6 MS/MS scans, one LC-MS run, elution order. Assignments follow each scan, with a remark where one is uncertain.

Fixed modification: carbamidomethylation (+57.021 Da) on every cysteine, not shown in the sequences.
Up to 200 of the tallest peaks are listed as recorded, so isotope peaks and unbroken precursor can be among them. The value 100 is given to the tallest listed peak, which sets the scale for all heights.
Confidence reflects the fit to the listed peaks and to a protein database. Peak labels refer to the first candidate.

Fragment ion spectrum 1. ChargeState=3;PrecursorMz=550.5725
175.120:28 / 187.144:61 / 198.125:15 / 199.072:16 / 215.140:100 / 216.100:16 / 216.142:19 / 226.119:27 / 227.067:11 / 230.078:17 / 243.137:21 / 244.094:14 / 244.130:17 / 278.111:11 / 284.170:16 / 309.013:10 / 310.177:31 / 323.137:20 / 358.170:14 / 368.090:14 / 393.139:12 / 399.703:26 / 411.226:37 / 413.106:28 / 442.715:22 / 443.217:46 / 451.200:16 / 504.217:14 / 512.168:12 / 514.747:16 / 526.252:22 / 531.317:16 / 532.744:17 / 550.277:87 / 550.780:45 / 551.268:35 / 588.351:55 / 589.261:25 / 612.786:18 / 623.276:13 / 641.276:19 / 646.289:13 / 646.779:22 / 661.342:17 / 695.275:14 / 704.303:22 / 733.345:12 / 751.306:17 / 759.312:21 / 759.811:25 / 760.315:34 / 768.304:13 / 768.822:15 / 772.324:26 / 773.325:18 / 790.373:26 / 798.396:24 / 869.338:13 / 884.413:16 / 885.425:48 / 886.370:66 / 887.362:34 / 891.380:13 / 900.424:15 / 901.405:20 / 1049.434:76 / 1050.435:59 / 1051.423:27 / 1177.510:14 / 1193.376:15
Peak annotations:
ion	m/z
a2	215.14
a2 M+1	216.14
b2	243.14
y2	310.18
y3	411.23
y4	526.25
y9++	589.26
y5-H2O	623.28
y5	641.28
y10++	646.78
y11-H2O++	695.28
y11++	704.30
y12-H2O++	759.81
y12-NH3++	760.32
y12++	768.82
y6	772.32
y6 M+1	773.33
y7-NH3	869.34
y7	886.37
y8	1049.43
y8 M+1	1050.44
y9	1177.51
Assignment: IEDN(deam)KYNMDDTYK
Estimated confidence: highly likely
Runners-up: none found
Calculated mass: 1648.6927 Da | Precursor mass error: +1.8 ppm

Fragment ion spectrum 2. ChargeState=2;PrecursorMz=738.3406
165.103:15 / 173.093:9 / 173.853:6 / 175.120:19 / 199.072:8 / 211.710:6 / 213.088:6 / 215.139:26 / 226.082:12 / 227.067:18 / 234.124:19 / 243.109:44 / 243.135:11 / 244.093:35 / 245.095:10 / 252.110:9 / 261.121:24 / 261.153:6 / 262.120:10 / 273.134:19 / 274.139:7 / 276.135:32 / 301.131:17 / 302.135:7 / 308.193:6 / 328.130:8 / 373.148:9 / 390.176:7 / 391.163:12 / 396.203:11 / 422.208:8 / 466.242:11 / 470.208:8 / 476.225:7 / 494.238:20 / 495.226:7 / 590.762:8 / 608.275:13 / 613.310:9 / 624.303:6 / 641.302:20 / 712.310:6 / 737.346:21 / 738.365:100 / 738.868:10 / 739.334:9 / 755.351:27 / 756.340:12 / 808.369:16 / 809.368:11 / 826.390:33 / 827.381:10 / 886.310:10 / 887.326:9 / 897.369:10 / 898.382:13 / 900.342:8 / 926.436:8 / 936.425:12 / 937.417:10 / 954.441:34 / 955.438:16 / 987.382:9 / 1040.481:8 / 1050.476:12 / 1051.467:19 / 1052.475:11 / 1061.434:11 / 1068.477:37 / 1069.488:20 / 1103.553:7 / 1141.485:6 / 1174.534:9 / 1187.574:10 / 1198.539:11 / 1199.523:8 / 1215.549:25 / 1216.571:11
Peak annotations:
ion	m/z
a2	215.14
int. FN-CO	234.12
y2-H2O	243.11
b2	243.14
y2-NH3	244.09
y2-NH3 M+1	245.10
int. NH	252.11
y2	261.12
int. FN	262.12
int. FQ	276.14
y3-H2O	390.18
y3-NH3	391.16
a4	466.24
b4-H2O	476.23
b4	494.24
b10++	608.28
a5	613.31
b5	641.30
b6	755.35
b7-H2O	808.37
b7-H2O M+1	809.37
b7	826.39
b8-H2O	936.43
b8-NH3	937.42
b8	954.44
b8 M+1	955.44
b9-H2O	1050.48
b9-NH3	1051.47
b9-NH3 M+1	1052.48
b9	1068.48
b9 M+1	1069.49
b10-NH3	1198.54
b10	1215.55
Assignment: EINHFNAQNFQN
Estimated confidence: almost certain
Runners-up: none found
Calculated mass: 1474.6589 Da | Precursor mass error: +5.2 ppm

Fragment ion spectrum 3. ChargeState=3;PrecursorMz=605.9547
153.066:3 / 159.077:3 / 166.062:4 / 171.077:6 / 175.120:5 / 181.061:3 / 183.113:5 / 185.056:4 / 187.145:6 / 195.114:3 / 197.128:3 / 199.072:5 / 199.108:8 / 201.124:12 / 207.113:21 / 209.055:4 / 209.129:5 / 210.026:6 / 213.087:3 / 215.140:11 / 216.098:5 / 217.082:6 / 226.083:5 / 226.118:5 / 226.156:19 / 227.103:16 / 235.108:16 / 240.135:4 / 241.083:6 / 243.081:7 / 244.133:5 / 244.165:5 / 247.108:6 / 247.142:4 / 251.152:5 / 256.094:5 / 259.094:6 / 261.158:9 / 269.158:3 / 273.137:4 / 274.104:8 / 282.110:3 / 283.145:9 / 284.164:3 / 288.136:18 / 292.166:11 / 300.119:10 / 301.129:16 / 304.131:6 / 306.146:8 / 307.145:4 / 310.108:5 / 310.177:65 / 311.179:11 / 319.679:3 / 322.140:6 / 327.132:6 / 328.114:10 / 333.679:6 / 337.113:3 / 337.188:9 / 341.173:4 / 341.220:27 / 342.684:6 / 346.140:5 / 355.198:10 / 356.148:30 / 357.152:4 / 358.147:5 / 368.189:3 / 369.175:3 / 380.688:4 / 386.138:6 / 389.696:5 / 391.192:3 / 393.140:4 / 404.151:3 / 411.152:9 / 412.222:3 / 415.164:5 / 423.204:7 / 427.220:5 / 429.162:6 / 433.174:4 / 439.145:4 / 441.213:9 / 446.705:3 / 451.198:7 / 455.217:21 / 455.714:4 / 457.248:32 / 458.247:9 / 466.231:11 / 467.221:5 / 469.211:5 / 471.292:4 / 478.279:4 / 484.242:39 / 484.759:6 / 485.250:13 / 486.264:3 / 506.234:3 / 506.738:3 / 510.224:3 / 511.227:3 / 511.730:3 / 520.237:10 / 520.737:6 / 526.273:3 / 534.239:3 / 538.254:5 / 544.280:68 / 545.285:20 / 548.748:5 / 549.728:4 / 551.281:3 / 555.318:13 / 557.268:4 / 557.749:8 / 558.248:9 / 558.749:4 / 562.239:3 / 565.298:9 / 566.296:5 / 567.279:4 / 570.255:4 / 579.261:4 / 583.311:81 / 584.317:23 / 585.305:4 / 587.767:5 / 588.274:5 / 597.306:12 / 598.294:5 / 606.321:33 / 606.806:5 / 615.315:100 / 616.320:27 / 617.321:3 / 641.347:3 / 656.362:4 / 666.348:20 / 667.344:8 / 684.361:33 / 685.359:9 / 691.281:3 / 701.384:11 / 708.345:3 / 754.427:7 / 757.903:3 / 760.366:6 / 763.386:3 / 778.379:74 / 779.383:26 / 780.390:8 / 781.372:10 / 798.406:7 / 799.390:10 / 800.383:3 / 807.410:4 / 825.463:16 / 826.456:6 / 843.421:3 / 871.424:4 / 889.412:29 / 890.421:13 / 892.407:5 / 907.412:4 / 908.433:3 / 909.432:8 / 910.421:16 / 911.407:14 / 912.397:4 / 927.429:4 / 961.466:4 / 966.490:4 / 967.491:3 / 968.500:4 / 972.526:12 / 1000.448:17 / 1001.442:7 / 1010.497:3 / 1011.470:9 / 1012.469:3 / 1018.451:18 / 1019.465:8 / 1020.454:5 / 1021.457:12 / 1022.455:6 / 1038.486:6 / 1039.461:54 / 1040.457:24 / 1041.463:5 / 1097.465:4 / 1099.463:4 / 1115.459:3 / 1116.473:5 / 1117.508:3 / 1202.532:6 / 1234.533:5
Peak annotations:
ion	m/z
int. AS	159.08
int. VT-H2O	183.11
int. PE-CO	199.11
int. VT	201.12
int. YA-CO	207.11
b2-NH3	209.13
int. E(-h2o)E-CO	213.09
int. TN	216.10
int. NE(-h2o)	226.08
b2	226.16
int. PE	227.10
int. YA	235.11
int. E(-h2o)E	241.08
int. EE	259.09
int. ASF-H2O	288.14
y2-H2O	292.17
int. YAS-H2O	304.13
int. ASF	306.15
y2	310.18
y2 M+1	311.18
int. YAS	322.14
int. TNE(-h2o)	327.13
b6-H2O++	333.68
b3-H2O	337.19
b6++	342.68
b3	355.20
int. PEE	356.15
int. PEE M+1	357.15
y6-H2O++	380.69
y6++	389.70
b7-NH3++	391.19
b8-NH3++	446.71
b8++	455.22
b8++ M+1	455.71
y3	457.25
y3 M+1	458.25
b4-H2O	466.23
b4-NH3	467.22
int. YASF	469.21
b4	484.24
y4-H2O	526.27
y4	544.28
y4 M+1	545.29
a5	555.32
y9-H2O++	557.75
y9-NH3++	558.25
y9-NH3++ M+1	558.75
b5-H2O	565.30
b5	583.31
b5 M+1	584.32
y5-H2O	597.31
y5-NH3	598.29
y5	615.32
y5 M+1	616.32
y5 M+2	617.32
a6	656.36
b6-H2O	666.35
b6	684.36
b6 M+1	685.36
y6-H2O	760.37
y6	778.38
y6 M+1	779.38
y6 M+2	780.39
b7-NH3	781.37
b7	798.41
y7-H2O	889.41
y7-H2O M+1	890.42
b8-NH3	892.41
y7	907.41
parent++	908.43
b8	909.43
y8-H2O	1000.45
y8-H2O M+1	1001.44
y8	1018.45
b9-H2O	1020.45
b9-NH3	1021.46
b9-NH3 M+1	1022.46
b9	1038.49
y9-NH3	1115.46
Assignment: KPEEVTNE(-h2o)EYASFYK
Estimated confidence: more likely than not
Runners-up: KPEEVTNEE(-h2o)YASFYK [less likely]
Positional isomers that this scan does not fully resolve.

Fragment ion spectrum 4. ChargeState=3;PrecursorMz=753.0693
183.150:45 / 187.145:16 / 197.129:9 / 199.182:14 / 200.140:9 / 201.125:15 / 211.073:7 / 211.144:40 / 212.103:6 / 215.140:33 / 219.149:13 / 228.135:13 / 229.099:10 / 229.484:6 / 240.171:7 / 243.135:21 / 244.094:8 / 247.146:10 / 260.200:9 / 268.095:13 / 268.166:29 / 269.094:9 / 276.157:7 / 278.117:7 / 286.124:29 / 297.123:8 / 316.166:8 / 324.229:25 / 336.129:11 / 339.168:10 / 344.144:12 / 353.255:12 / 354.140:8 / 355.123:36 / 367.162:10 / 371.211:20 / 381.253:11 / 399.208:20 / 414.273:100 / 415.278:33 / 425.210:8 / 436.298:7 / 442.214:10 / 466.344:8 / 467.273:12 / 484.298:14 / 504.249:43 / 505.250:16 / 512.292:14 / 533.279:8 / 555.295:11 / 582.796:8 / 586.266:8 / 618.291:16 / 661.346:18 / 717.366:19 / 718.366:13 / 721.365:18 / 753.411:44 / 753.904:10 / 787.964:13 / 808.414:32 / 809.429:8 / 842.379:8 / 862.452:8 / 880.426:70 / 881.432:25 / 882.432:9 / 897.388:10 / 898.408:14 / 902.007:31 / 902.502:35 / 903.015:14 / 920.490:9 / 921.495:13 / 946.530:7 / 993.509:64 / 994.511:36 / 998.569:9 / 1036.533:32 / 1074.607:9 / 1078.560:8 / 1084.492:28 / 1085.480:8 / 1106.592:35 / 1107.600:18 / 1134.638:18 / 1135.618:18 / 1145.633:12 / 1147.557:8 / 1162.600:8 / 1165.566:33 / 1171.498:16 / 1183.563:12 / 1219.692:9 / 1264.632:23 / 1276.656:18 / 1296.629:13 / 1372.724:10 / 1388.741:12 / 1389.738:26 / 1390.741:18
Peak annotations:
ion	m/z
a2	200.14
b2	228.14
int. GPL	268.17
y2	276.16
int. MGP	286.12
int. PLL	324.23
int. GPLL	381.25
int. MGPL	399.21
int. VNPM	442.21
y4	504.25
y4 M+1	505.25
y5	618.29
y6	717.37
y6 M+1	718.37
y7	880.43
y7 M+1	881.43
y7 M+2	882.43
y8	993.51
y8 M+1	994.51
b9	1036.53
y9	1106.59
y9 M+1	1107.60
y10	1219.69
Assignment: NIFFTKMGPLLIYVNPMEK as its M+2 isotope
Estimated confidence: more likely than not
Runners-up: N(deam)IFFTKMGPLLIYVNPMEK as its M+1 isotope [less likely]
The extra dalton could be deamidation or an isotope peak.

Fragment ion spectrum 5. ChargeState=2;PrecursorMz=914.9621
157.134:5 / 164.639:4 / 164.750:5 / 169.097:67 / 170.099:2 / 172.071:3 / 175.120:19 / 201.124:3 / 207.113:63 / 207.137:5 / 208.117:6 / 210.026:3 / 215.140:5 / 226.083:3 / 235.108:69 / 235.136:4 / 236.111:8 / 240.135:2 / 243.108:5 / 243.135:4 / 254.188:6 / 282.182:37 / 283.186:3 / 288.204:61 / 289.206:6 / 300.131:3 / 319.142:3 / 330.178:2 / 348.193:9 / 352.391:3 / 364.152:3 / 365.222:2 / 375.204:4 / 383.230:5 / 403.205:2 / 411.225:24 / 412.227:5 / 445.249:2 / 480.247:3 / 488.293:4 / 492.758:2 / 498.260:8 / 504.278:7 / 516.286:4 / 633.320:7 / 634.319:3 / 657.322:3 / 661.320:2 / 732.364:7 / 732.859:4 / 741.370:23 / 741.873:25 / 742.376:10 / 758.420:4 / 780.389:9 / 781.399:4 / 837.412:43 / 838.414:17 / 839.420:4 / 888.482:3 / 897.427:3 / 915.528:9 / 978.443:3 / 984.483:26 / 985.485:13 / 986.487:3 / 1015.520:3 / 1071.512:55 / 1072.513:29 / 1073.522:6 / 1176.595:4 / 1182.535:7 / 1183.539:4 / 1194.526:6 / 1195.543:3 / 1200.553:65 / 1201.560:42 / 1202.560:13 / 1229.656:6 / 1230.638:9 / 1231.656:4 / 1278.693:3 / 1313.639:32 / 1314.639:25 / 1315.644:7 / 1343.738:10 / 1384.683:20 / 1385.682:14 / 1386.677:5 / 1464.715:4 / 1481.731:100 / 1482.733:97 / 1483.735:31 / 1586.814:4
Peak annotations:
ion	m/z
int. PA	169.10
int. PA M+1	170.10
y1	175.12
a2	207.11
a2 M+1	208.12
int. IE-CO	215.14
b2	235.11
b2 M+1	236.11
int. IE	243.14
int. IPA	282.18
int. IPA M+1	283.19
y2	288.20
y2 M+1	289.21
b3-H2O	330.18
b3	348.19
int. ESF	364.15
int. PAIE	411.23
int. PAIE M+1	412.23
b4	445.25
int. PAIES	498.26
y4	504.28
b5	516.29
y5	633.32
y5 M+1	634.32
y11++	657.32
y13-H2O++	732.36
y13-H2O++ M+1	732.86
y13++	741.37
y13++ M+1	741.87
y13++ M+2	742.38
y6	780.39
y6 M+1	781.40
y7	837.41
y7 M+1	838.41
y7 M+2	839.42
y8	984.48
y8 M+1	985.49
y8 M+2	986.49
y9	1071.51
y9 M+1	1072.51
y9 M+2	1073.52
y10-H2O	1182.54
y10-H2O M+1	1183.54
y10	1200.55
y10 M+1	1201.56
y10 M+2	1202.56
y11	1313.64
y11 M+1	1314.64
y11 M+2	1315.64
y12	1384.68
y12 M+1	1385.68
y12 M+2	1386.68
y13-NH3	1464.72
y13	1481.73
y13 M+1	1482.73
y13 M+2	1483.74
Assignment: AYIPAIESFGFETDLR
Estimated confidence: almost certain
Runners-up: none found
Calculated mass: 1827.9043 Da | Precursor mass error: +2.9 ppm

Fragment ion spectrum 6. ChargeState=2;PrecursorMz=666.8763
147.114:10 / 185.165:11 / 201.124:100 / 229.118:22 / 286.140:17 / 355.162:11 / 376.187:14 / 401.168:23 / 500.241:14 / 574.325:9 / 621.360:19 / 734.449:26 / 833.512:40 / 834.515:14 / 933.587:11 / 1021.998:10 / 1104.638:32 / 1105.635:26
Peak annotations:
ion	m/z
y1	147.11
a2	201.12
b2	229.12
b3	286.14
int. LFD	376.19
b4	401.17
b5	500.24
y5	621.36
y6	734.45
y7	833.51
y7 M+1	834.52
y10	1104.64
y10 M+1	1105.64
Assignment: N(deam)LGDVVLFDIVK
Estimated confidence: almost certain
Runners-up: none found
Calculated mass: 1331.7337 Da | Precursor mass error: +3.3 ppm

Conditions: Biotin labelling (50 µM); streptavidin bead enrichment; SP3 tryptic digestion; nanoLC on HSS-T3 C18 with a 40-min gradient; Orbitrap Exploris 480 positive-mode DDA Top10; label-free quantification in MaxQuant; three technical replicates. Conditions of this sample: organism: Plasmodium falciparum; strain: NF54; extract: streptavidin pull-down of biotinylated proteins; method: nanoLC-MS/MS Orbitrap Exploris 480 DDA positive mode. Digestion protease: trypsin. Ions fragmented via HCD.